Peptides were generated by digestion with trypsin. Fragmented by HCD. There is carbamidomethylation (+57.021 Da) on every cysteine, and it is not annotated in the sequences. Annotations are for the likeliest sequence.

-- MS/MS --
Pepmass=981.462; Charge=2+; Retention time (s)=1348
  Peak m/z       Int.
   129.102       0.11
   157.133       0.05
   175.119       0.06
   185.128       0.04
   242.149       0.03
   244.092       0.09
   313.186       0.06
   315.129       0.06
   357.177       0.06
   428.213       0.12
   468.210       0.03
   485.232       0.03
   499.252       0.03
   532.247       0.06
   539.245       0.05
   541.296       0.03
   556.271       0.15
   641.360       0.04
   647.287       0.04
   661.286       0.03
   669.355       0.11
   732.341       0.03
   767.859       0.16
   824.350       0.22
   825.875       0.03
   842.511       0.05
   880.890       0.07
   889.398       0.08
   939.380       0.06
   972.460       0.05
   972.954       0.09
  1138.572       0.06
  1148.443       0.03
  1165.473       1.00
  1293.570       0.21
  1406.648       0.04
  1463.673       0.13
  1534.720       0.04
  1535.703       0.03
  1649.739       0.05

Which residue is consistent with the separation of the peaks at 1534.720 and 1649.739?
Delta = 115.019; match: aspartate (D) (residue mass 115.027).

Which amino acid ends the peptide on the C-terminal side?
R, arginine.

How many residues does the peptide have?
17 residues.

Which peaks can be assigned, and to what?
175.119 (y1), 532.247 (y4), 661.286 (y5), 824.350 (y6), 939.380 (y7), 1165.473 (y9), 1293.570 (y10), 647.287 (y10^2), 1406.648 (y11), 1463.673 (y12), 732.341 (y12^2), 1534.720 (y13), 767.859 (y13^2), 1649.739 (y14), 889.398 (y15^2), 185.128 (b2), 313.186 (b3), 428.213 (b4), 499.252 (b5), 556.271 (b6), 669.355 (b7), 1138.572 (b11), 1148.443 (y9-17), 880.890 (y15-17^2), 539.245 (b6-17), 157.133 (a2), 641.360 (a7), 972.460 (precursor-18^2), 972.954 (precursor-17^2), 242.149 (int(IQ)), 244.092 (int(QD)), 315.129 (int(QDA)), 357.177 (int(IQD))

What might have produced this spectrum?
AIQDAGLKPEDYENNER (99%)

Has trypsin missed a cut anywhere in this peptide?
The peptide contains none.

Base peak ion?
The ion y9 accounts for m/z 1165.473: the last 9 residues (PEDYENNER), charge 1+.